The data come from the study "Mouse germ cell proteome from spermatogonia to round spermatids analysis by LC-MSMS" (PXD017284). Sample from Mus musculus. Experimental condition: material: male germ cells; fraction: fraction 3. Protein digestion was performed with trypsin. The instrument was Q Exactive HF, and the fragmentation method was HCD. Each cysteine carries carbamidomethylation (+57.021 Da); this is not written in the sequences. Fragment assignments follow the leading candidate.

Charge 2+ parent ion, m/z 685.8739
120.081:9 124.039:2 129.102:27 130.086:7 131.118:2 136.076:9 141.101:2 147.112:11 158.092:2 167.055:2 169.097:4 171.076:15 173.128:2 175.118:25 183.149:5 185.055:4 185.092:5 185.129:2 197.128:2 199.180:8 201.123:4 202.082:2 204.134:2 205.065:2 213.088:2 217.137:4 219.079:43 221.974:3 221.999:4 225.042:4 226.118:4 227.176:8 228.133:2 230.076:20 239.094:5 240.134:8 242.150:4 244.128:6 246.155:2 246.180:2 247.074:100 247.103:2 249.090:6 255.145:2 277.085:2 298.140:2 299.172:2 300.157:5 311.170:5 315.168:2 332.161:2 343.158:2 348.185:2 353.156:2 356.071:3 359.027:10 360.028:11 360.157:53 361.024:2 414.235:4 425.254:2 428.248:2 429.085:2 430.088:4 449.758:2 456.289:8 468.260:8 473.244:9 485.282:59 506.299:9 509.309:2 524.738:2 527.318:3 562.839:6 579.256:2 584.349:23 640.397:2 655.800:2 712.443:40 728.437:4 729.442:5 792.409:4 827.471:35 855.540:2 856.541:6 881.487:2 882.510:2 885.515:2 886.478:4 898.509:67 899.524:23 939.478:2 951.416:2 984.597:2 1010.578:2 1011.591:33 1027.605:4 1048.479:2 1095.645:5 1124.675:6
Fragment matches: 141.101 internal PA-CO, 158.092 y1-NH3, 169.097 internal PA, 175.118 y1, 185.129 internal LA, 197.128 internal VP, 199.180 internal LL-CO, 219.079 a2, 227.176 internal LL, 240.134 internal PAA, 244.128 internal N[+0.9840]K, 246.155 y2, 247.074 b2, 300.157 internal LAN[+0.9840], 311.170 internal PAAA, 315.168 internal AN[+0.9840]K, 332.161 a3, 360.157 b3, 414.235 y8(2+), 428.248 internal LAN[+0.9840]K, 449.758 y9(2+), 468.260 y5-NH3, 473.244 b4, 485.282 y5, 506.299 y10(2+), 562.839 y11(2+), 584.349 y6, 712.443 y7, 827.471 y8, 881.487 y9-NH3, 898.509 y9, 1011.591 y10, 1124.675 y11
Ranked matches:
  DMLLAN[+0.9840]KVPAAAR (99%)
Modifications: deamidation on N6
Formula: C59H103N17O18S
Mass error: -4.0 ppm
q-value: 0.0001
Measured neutral mass: 1369.733 Da